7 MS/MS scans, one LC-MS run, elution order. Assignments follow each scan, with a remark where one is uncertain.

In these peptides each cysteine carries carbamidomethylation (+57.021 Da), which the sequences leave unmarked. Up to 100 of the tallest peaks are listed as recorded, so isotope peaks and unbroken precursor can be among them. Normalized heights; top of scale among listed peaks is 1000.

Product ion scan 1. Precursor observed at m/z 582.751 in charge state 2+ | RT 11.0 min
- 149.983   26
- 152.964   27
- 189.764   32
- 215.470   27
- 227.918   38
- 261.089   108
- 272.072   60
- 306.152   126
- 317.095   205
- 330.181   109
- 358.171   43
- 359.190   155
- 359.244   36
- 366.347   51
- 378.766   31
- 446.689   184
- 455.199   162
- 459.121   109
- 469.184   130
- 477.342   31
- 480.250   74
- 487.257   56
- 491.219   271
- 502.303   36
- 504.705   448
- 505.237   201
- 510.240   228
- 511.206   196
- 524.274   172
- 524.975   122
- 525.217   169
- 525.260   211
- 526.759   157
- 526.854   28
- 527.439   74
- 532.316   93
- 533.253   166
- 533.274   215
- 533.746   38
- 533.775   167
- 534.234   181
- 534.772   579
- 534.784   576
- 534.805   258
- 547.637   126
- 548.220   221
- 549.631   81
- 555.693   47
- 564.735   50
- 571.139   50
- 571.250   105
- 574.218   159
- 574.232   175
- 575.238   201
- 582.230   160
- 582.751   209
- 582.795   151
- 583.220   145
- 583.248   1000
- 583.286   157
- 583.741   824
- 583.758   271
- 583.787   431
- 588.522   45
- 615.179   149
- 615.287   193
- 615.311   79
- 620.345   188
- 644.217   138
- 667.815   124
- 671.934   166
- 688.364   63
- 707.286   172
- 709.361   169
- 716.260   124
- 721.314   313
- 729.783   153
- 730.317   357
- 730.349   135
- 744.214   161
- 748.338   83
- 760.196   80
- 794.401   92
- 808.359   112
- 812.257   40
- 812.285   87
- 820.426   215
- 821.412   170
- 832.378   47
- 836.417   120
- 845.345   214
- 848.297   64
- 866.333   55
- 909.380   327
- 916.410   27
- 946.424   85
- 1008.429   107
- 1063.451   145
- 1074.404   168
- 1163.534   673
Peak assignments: 532.32 (y5); 820.43 (y8); 1063.45 (y9); 459.12 (b3); 848.30 (b7); 688.36 (y7-H2O); 615.18 (b5-H2O); 744.21 (b6-NH3); 317.10 (a2); 574.23 (p-NH3^2)
Peptide: TY[Phospho]NSSQSIGK
Estimated confidence: 75%
Other possibilities: T[Phospho]YNSSQSIGK, probability 15%
Localization is not certain.

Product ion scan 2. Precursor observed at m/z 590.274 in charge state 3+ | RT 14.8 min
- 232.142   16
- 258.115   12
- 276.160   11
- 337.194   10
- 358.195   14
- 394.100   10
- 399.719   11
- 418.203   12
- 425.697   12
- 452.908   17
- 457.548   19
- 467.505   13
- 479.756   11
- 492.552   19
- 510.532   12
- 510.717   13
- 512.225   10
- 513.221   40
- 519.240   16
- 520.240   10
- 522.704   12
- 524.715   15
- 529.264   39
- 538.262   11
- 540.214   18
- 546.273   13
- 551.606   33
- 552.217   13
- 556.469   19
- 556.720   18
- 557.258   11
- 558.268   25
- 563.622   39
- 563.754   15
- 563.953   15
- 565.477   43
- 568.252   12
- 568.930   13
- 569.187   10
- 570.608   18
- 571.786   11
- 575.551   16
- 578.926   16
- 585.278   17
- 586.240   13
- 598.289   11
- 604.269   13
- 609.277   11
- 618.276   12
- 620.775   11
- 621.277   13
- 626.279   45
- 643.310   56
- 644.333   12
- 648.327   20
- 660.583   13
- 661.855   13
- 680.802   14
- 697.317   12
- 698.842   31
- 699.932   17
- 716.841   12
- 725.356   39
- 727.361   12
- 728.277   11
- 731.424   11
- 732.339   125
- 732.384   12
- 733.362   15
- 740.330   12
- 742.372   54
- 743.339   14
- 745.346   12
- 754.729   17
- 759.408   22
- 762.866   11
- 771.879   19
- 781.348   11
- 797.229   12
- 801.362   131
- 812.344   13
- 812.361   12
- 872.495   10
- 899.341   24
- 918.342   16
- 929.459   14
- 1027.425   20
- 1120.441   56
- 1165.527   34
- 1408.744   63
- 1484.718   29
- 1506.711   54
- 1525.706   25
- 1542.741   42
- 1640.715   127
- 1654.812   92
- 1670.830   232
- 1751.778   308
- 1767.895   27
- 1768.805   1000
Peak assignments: 276.16 (y2); 732.34 (y6); 899.34 (y7); 1027.43 (y8); 563.75 (y9^2); 620.78 (y10^2); 1640.72 (y14); 529.26 (b5); 643.31 (b6); 742.37 (b7); 519.24 (b9^2); 801.36 (y7-H3PO4); 929.46 (y8-H3PO4); 571.79 (y10-H3PO4^2); 1542.74 (y14-H3PO4); 771.88 (y14-H3PO4^2); 812.34 (y14-NH3^2); 626.28 (b6-NH3); 725.36 (b7-NH3); 510.72 (b9-NH3^2); 762.87 (b14-H3PO4^2); 1768.81 (p); 394.10 (internal-S[Phospho]PE); 586.24 (internal-PEETE); 621.28 (y10^2 13C)
Peptide: KGDIDNVKS[Phospho]PEETEK
Estimated confidence: 99%
Other possibilities: nothing close
Mods: phosphorylation on S9
Elemental formula: C70H118N19O32P
Monoisotopic mass: 1767.7928 Da
Order not shown by the fragments: G2-D5, P10-T13, E14-K15

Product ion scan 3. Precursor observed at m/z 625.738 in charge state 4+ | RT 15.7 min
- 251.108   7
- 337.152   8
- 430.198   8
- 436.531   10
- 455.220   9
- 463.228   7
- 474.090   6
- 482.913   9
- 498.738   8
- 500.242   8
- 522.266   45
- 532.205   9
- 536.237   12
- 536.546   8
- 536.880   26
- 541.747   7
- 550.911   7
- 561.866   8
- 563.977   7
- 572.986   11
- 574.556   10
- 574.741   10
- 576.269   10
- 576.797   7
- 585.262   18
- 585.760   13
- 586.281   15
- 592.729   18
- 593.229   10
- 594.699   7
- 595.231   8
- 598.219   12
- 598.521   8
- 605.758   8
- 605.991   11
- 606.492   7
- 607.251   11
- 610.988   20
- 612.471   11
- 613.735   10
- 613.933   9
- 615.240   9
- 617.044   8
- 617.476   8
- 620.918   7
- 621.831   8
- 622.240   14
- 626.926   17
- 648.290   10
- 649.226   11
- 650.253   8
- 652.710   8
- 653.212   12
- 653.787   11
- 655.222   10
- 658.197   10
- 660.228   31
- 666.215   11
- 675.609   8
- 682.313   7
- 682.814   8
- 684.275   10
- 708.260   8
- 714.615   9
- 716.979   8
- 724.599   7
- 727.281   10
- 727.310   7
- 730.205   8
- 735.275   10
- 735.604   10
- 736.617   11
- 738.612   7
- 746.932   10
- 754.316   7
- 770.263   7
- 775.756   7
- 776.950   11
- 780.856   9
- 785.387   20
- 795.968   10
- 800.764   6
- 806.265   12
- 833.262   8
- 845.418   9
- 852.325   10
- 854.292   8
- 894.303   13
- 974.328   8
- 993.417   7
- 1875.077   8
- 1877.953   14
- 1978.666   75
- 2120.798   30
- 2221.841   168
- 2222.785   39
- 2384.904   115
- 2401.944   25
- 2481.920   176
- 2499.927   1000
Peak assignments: 522.27 (y4); 541.75 (y9^2); 585.26 (y10^2); 653.79 (y11^2); 574.56 (y14^3); 2120.80 (y16); 2221.84 (y17); 2384.90 (y18); 894.30 (b6); 666.22 (b9^2); 1978.67 (b15); 660.23 (b15^3); 746.93 (b17^3); 852.33 (y14-H2O^2); 2499.93 (p); 585.76 (y10^2 13C)
Peptide: DYTY[Phospho]RDY[Phospho]GHSSSRDDYPSR
Estimated confidence: 55%
Other possibilities: DY[Phospho]TYRDY[Phospho]GHSSSRDDYPSR, probability 40%
Localization is not certain.

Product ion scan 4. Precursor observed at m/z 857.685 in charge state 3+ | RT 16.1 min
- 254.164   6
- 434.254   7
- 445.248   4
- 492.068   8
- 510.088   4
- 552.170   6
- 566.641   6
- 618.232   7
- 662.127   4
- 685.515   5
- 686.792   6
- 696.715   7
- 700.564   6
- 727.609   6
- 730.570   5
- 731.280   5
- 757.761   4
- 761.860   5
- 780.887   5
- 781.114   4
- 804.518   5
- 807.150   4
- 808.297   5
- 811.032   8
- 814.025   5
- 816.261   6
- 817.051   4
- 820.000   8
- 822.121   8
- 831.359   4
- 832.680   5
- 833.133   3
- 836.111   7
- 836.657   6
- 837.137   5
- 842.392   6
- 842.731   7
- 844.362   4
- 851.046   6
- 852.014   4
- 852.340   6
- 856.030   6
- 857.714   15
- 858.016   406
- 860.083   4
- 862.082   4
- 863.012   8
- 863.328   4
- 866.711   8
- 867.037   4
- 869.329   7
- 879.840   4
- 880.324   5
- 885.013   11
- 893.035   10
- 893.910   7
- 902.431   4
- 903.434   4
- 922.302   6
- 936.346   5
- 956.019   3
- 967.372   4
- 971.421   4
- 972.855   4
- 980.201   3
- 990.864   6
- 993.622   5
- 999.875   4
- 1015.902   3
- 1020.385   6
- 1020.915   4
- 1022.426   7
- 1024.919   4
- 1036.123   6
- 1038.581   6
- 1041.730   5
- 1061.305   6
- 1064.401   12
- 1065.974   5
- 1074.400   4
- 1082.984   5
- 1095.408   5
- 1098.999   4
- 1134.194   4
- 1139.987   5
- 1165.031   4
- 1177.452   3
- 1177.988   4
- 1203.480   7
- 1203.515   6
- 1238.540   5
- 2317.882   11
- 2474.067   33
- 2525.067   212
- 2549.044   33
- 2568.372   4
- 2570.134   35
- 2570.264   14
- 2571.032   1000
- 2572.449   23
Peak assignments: 2317.88 (y19); 254.16 (b2); 999.88 (b16^2); 1064.40 (b17^2); 1177.45 (b19^2); 863.33 (y14-NH3^2); 971.42 (y17-H3PO4^2); 434.25 (b4-H3PO4); 869.33 (b14-NH3^2); 990.86 (b16-H2O^2); 852.01 (p-NH3^3); 2571.03 (p)
Peptide: RPPT[Phospho]PEAQSEEERS[Phospho]DEEPEAK
Estimated confidence: 30%
Other possibilities: RPPT[Phospho]PEAQS[Phospho]EEERSDEEPEAK, probability 20%; RPPTPEAQS[Phospho]EEERS[Phospho]DEEPEAK, probability 10%
Localization is not certain.

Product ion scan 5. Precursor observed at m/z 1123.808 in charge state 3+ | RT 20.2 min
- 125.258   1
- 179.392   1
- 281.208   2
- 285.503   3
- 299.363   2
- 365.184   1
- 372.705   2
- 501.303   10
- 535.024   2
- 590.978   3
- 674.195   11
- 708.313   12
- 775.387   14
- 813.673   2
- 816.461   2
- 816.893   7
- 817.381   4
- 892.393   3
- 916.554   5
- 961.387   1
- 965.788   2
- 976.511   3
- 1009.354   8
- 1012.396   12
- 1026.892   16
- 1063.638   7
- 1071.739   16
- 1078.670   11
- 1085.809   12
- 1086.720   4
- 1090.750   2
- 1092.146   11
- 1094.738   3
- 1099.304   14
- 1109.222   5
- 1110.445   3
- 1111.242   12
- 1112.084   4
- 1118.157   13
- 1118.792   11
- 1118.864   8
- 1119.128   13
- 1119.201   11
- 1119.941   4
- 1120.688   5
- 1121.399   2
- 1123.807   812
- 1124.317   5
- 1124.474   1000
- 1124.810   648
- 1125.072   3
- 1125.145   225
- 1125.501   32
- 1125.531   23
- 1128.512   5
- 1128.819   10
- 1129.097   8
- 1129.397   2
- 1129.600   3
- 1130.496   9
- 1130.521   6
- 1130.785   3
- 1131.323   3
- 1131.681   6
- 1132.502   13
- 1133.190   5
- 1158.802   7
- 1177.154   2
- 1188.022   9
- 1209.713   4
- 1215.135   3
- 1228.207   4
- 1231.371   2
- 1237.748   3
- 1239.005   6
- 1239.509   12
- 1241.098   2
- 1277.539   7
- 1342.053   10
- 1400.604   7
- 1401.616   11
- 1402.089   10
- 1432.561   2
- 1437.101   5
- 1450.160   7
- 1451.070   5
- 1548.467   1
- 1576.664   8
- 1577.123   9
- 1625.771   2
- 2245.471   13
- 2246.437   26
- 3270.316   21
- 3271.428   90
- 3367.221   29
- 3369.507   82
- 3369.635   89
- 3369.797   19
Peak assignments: 1130.50 (y19^2); 1188.02 (y20^2); 3270.32 (y29); 1110.45 (b11); 1239.51 (b12); 1277.54 (b23^2); 1342.05 (b24^2); 1576.66 (b28^2); 1400.60 (y25-H3PO4^2); 1118.16 (p-NH3^3)
Peptide: VSTLAGPS[Phospho]SDDENEEESKPEKEDEPQEDAK
Estimated confidence: 20%
Other possibilities: VSTLAGPSS[Phospho]DDENEEESKPEKEDEPQEDAK, probability 15%; VS[Phospho]TLAGPSSDDENEEESKPEKEDEPQEDAK, probability 10%; VST[Phospho]LAGPSSDDENEEESKPEKEDEPQEDAK, probability 10%
Localization is not certain.

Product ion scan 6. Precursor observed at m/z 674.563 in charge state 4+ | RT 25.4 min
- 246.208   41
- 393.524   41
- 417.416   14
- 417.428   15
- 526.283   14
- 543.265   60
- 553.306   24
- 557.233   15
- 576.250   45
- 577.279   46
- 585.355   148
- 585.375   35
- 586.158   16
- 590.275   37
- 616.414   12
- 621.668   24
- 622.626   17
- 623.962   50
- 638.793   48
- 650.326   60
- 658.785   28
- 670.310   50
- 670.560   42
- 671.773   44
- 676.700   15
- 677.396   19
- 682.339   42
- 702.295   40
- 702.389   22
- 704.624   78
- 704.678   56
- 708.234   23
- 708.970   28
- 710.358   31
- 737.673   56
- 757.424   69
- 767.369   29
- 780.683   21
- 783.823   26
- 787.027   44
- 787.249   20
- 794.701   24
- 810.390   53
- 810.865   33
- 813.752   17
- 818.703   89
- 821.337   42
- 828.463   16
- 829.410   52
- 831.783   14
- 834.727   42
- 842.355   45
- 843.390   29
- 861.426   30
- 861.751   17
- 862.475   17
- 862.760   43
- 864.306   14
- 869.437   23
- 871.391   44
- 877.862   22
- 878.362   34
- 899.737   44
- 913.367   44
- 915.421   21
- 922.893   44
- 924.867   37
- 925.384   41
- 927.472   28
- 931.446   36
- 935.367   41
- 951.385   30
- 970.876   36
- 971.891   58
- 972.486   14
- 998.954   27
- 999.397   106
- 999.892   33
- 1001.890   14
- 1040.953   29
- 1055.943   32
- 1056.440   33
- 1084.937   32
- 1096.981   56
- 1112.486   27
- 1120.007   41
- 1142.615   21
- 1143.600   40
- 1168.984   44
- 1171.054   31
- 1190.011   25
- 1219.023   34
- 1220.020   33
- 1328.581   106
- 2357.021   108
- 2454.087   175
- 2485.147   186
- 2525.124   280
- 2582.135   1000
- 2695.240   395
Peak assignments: 585.36 (y5); 757.42 (y7); 828.46 (y8); 1142.62 (y11); 2454.09 (y22); 818.70 (y22^3); 2525.12 (y23); 2582.14 (y24); 702.30 (b7); 1055.94 (b20^2); 1168.98 (b22^2); 1096.98 (y20-NH3^2); 1219.02 (y22-NH3^2); 999.40 (b10-H2O); 925.38 (b17-H2O^2); 1120.01 (b22-H3PO4^2); 670.31 (p-NH3^4); 2695.24 (p); 670.56 (p-NH3^4 13C); 1056.44 (b20^2 13C)
Peptide: LGADESEEEGRRGS[Phospho]LSNAGDPEIVK
Estimated confidence: 50%
Other possibilities: LGADESEEEGRRGSLS[Phospho]NAGDPEIVK, probability 30%; LGADES[Phospho]EEEGRRGSLSNAGDPEIVK, probability 5%
Localization is not certain.

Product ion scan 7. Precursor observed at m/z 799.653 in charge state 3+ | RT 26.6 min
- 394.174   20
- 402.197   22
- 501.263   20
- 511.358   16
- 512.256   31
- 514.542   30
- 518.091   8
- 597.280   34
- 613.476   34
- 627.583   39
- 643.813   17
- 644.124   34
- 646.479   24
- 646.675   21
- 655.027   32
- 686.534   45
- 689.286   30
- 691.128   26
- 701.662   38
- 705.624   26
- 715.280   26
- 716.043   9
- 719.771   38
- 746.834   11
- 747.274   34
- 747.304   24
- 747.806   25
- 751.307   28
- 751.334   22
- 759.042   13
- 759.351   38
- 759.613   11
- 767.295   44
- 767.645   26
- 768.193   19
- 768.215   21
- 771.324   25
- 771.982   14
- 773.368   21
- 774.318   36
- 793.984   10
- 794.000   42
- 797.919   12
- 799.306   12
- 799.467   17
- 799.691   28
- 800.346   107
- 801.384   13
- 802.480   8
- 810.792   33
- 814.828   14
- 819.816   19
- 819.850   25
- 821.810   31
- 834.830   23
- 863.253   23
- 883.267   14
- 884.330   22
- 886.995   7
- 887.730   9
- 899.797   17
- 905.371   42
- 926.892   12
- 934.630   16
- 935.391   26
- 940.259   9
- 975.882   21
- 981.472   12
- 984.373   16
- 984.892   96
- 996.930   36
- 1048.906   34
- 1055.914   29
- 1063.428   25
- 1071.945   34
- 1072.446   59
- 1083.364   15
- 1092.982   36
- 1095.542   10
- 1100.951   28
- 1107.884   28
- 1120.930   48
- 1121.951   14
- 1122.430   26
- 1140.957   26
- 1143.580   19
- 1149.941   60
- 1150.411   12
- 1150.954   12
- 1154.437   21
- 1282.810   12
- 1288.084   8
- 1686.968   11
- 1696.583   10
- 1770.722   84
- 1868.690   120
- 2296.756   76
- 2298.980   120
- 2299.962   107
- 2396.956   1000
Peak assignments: 905.37 (y7); 819.82 (y14^2); 884.33 (y15^2); 1868.69 (y16); 984.37 (y17^2); 1048.91 (y18^2); 1120.93 (y20^2); 759.35 (b8); 689.29 (b14^2); 810.79 (y14-H2O^2); 1770.72 (y16-H3PO4); 935.39 (y17-H3PO4^2); 975.88 (y17-NH3^2); 1071.95 (y20-H3PO4^2); 793.98 (p-NH3^3); 2396.96 (p); 1072.45 (y20-H3PO4^2 13C)
Peptide: VGGSEVTELSGS[Phospho]GHDSSYYDDR
Estimated confidence: 50%
Other possibilities: VGGSEVTELS[Phospho]GSGHDSSYYDDR, probability 30%
Localization is not certain.

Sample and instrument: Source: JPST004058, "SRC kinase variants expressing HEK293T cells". Biological source: Homo sapiens. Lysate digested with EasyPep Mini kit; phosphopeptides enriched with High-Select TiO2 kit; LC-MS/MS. Experimental condition: strain: HEK293T; material: cell lysate; extract: TiO2 phosphopeptide enrichment. Proteolytic enzyme: trypsin.